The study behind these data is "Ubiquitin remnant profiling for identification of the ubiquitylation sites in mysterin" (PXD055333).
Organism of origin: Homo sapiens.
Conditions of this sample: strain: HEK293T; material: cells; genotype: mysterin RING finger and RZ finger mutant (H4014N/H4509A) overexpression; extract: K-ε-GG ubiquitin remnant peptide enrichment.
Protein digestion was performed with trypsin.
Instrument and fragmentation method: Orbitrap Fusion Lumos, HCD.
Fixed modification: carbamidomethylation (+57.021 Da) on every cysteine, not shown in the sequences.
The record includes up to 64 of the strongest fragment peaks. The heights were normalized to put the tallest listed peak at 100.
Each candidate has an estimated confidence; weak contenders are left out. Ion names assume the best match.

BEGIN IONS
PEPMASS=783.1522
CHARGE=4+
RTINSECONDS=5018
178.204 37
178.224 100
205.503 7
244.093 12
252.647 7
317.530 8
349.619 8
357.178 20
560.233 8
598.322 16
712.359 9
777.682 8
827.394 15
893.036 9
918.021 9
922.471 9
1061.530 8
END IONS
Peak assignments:
| m/z | ion |
|---|---|
| 357.178 | b3 |
| 598.322 | b5 |
| 827.394 | y7 |
| 244.093 | b2 |
| 712.359 | y6 |
Interpretation: NEILQGK(gg)LSQLEEHLSQLQDNPPQEK 0.60
Precursor neutral mass: 3128.580 Da